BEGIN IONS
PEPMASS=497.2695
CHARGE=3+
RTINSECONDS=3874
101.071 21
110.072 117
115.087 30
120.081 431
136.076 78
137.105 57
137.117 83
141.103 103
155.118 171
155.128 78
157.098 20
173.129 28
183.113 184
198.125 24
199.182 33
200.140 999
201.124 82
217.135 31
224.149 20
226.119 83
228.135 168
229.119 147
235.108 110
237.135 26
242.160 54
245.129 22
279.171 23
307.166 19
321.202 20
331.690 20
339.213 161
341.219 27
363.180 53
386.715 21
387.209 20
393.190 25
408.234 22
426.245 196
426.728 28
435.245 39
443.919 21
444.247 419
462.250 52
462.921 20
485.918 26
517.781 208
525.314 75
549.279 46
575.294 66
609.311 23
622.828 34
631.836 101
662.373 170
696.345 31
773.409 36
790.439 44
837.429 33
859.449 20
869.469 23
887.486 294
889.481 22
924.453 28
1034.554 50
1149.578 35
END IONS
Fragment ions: y1 = 155.13, y2 = 242.16, y3 = 339.21, y4 = 426.25, y5 = 525.31, y6 = 662.37, y6 2+ = 331.69, y7 = 790.44, y8 = 887.49, y8 2+ = 444.25, y9 = 1034.55, y9 2+ = 517.78, y10 = 1149.58, y10 2+ = 575.29, y11 2+ = 631.84, b2 = 228.14, b3 = 341.22, y1-H2O = 137.12, y2-H2O = 224.15, y3-H2O = 321.20, y4-H2O = 408.23, y7-NH3 = 773.41, y7-H2O 2+ = 386.72, y7-NH3 2+ = 387.21, y8-H2O = 869.47, y8-H2O 2+ = 435.25, y11-H2O 2+ = 622.83, a2 = 200.14, int(PQ-CO) = 198.13, int(LD-CO) = 201.12, int(FP-CO) = 217.14, int(PQ) = 226.12, int(LD) = 229.12, int(HV) = 237.14, int(FP) = 245.13, int(PQH) = 363.18, int(PQHV) = 462.25, int(PQHVS) = 549.28, Imm-Q = 101.07, Imm-H = 110.07, Imm-F = 120.08
Candidate: NILDFPQHVSPSK[+8.0142] (firm)
Chemical formula: C61[13C]6H104N16[15N]2O20; Calculated mass: 1488.7816 Da; Precursor mass error: +3.4 ppm; Bond coverage: 11 of 12; Source protein: Thimet oligopeptidase (THOP1, P52888); Residues: 80-92; Residues whose order the peaks leave open: N1-I2

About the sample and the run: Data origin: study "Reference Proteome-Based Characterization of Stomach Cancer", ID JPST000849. The origin of the sample is Homo sapiens. The sample: strain: SNU-16; material: cells; health: stomach cancer; fraction: fraction 6. The sample was digested using trypsin. The instrument in this experiment was Q Exactive; ions were fragmented by HCD.